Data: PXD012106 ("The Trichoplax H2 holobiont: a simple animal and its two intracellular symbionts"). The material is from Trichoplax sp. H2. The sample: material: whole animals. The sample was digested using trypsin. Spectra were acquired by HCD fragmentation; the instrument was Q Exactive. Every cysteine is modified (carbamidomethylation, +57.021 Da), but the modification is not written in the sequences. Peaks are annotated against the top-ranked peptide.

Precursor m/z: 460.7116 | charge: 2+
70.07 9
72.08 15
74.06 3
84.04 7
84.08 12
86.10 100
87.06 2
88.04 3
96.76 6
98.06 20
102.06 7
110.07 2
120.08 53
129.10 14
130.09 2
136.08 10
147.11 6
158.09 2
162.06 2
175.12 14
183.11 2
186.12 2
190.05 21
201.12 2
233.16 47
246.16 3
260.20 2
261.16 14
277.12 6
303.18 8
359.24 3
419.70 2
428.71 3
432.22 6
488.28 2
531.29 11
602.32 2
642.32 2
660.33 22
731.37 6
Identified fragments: 147.11 y1 | 261.16 y2 | 660.33 y6 | 731.37 y7 | 190.05 b1 | 129.10 y1-H2O | 130.09 y1-NH3 | 642.32 y6-H2O | 162.06 a1 | 428.71 prec-CH4SO²⁺ | 70.07 P immonium | 84.04 Q-NH3 immonium | 84.08 K-NH3 immonium | 87.06 N immonium
Proposed peptides: {"[Acetyl]-M[Oxidation]ASQSPNK": "high"}
Modifications: acetylation on the N-terminus and oxidation on M1
Chemical formula: C36H61N11O15S
Monoisotopic mass: 919.4069 Da
Explained intensity: 27%
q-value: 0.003
From protein: EF-hand domain-containing protein (TRIADDRAFT_52814, B3RKL5)